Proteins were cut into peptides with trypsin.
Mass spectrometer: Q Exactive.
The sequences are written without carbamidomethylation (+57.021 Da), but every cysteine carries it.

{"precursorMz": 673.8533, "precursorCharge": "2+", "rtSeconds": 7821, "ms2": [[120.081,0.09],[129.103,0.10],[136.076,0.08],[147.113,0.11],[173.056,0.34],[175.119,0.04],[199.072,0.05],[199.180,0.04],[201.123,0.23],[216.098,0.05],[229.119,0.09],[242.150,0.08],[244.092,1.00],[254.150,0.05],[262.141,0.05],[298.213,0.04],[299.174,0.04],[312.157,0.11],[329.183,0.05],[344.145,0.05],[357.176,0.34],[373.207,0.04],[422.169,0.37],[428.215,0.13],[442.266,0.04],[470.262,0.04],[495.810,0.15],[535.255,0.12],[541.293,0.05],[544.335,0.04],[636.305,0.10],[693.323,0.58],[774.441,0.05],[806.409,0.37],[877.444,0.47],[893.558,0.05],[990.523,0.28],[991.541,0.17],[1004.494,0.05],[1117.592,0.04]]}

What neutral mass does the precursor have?
Multiplying (m/z − 1.00728) by 2 gives a neutral mass of 1345.692 Da.

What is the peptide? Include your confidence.
DGALLAIGTLCDK
Chance of being right: 0.99
Could also be: none

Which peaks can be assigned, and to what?
| m/z | ion |
|---|---|
| 147.113 | y(1) |
| 262.141 | y(2) |
| 422.169 | y(3) |
| 535.255 | y(4) |
| 636.305 | y(5) |
| 693.323 | y(6) |
| 806.409 | y(7) |
| 877.444 | y(8) |
| 990.523 | y(9) |
| 173.056 | b(2) |
| 244.092 | b(3) |
| 357.176 | b(4) |
| 470.262 | b(5) |
| 541.293 | b(6) |
| 129.103 | y(1)-H2O |
| 216.098 | a(3) |
| 329.183 | a(4) |
| 442.266 | a(5) |
| 242.150 | internal GAL |
| 298.213 | internal ALL |

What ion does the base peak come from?
The ion b(3) accounts for m/z 244.092: the first 3 residues (DGA), charge 1+.

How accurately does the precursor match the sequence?
Computed m/z 673.8529, giving +0.7 ppm error.

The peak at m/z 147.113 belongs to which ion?
The peak at m/z 147.113 is the ion y(1), which here means the last residue (K), charge 1+.

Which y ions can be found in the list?
y1, y2, y3, y4, y5, y6, y7, y8 and y9.